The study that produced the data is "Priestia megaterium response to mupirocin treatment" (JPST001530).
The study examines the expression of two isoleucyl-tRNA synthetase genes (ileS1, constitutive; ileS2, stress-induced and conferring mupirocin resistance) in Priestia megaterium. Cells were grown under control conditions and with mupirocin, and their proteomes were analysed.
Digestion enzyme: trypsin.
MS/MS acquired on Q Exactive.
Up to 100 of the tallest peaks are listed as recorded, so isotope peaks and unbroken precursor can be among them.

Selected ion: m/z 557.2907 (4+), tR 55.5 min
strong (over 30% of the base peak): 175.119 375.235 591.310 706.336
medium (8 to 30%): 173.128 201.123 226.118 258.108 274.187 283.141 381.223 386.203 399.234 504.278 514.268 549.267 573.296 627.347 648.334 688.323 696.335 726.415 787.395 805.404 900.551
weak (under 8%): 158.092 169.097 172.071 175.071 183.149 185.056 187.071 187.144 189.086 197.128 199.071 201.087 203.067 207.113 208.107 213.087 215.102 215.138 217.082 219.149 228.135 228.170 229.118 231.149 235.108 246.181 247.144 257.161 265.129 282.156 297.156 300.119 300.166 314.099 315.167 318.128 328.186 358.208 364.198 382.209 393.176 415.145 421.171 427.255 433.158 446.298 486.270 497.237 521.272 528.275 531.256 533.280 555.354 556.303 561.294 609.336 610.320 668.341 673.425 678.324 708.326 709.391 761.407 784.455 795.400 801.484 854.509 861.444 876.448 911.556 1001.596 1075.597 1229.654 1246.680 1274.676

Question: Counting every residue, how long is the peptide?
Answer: Number of residues: 20.

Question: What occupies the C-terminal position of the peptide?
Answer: The residue is arginine (R).

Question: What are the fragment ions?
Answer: 175.119 -> y1+ +R, 274.187 -> y2+ +V, 375.235 -> y3+ +T, 504.278 -> y4+ +E, 591.310 -> y5+ +S, 706.336 -> y6+ +D, 805.404 -> y7+ +V, 172.071 -> b2+ +GN, 300.166 -> b3+ +K, 399.234 -> b4+ +V, 627.347 -> b6+ +DI, 726.415 -> b7+ +V, 854.509 -> b8+ +K, 1274.676 -> b12+, 158.092 -> y1-NH3+, 257.161 -> y2-NH3+, 358.208 -> y3-NH3+, 486.270 -> y4-H2O+, 573.296 -> y5-H2O+, 688.323 -> y6-H2O+, 787.395 -> y7-H2O+, 549.267 -> y9-H2O++, 282.156 -> b3-H2O+, 283.141 -> b3-NH3+, 381.223 -> b4-H2O+, 382.209 -> b4-NH3+, 497.237 -> b5-NH3+, 609.336 -> b6-H2O+, 610.320 -> b6-NH3+, 709.391 -> b7-NH3+, 1246.680 -> a12+, 173.128 -> int(TV-CO), 175.071 -> int(DS-CO), 185.056 -> int(DS-H2O), 187.071 -> int(GE), 189.086 -> int(SE-CO), 199.071 -> int(SE-H2O), 201.087 -> int(EA), 201.123 -> int(TV), 203.067 -> int(DS), 207.113 -> int(AY-CO), 215.102 -> int(VD), 217.082 -> int(SE), 219.149 -> int(FV-CO), 228.170 -> int(KV), 229.118 -> int(DI), 235.108 -> int(AY), 247.144 -> int(FV), 258.108 -> int(GEA), 297.156 -> int(KGE-H2O), 300.119 -> int(SET-H2O), 315.167 -> int(KGE), 318.128 -> int(SET), 328.186 -> int(VDI), 386.203 -> int(KGEA), 421.171 -> int(GEAY), 427.255 -> int(VDIV), 433.158 -> int(DSET)

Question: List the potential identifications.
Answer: GNKVDIVKGEAYFVDSETVR (confidence 99%)
Probably mixed in: ITVQNLSIVK (2+, m/z 557.85): 215.138 -> b2+, 246.181 -> y2+, 446.298 -> y4+, 673.425 -> y6+, 801.484 -> y7+, 900.551 -> y8+, 1001.596 -> y9+